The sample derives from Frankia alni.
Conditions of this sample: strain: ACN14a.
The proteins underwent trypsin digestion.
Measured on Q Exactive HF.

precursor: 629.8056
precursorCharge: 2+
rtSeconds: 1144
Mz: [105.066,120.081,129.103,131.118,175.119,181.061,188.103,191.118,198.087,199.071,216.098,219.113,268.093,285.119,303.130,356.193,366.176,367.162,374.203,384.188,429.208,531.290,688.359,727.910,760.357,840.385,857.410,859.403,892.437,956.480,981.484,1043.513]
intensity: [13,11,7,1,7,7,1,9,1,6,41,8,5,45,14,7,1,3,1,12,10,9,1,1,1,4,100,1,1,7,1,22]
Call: SQSVPNDNIER (confidence 99%)
Formula: C50H83N17O21; Theoretical neutral mass: 1257.5949 Da; Mass error: +1.4 ppm; Matched intensity: 78%; Precursor neutral mass: 1257.597 Da; Stretches of unproven order: S1-Q2, N6-D7, N8-E10
Ion assignments:
- y1, 175.12
- y4, 531.29
- y6, 760.36
- y7, 857.41
- y7^2+, 429.21
- y8, 956.48
- y9, 1043.51
- b2, 216.10
- b3, 303.13
- y7-NH3, 840.39
- b2-H2O, 198.09
- b2-NH3, 199.07
- b3-H2O, 285.12
- b4-H2O, 384.19
- a2, 188.10